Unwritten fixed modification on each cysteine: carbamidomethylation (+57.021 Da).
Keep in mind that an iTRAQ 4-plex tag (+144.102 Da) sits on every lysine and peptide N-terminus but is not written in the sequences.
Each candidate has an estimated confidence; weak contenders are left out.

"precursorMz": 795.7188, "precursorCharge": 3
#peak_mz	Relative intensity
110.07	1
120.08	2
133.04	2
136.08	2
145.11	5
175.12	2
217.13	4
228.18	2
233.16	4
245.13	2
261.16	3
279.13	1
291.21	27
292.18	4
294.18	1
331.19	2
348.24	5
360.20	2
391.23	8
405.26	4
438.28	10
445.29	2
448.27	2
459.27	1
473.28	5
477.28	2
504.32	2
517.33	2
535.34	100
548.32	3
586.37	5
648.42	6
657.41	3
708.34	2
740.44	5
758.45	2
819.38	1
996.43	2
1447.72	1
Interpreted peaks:
Imm-C(cam)	133.04
whole tag	145.11
y1	291.21
y2	348.24
b2	360.20
a3	445.29
y3-H2O	459.27
b3	473.28
y3	477.28
y4	548.32
b4	586.37
b5	657.41
y5	708.34
b6-H2O	740.44
b6	758.45
y6-NH3	819.38
y7	996.43
Peptide: SQLLATLCSGDVCQCAEGK
Confidence: very strong, 99%
Runners-up: nothing close
Modified residues: only the fixed ones; Chemical formula: C91[13C]6H165N27[15N]2O34S3; Error: -1.3 ppm; Cleavages seen: 11 of 18; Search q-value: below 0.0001; Measured neutral mass: 2384.135 Da; Residues the ladder does not order: S1-Q2, L7-V12, C13-Q14

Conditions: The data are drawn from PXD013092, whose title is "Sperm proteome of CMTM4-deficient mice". Organism of origin: Mus musculus. Conditions of this sample: material: sperm; itraq mix: Cmtm4 knockout and wild type. enzyme=trypsin. Recorded on Q Exactive.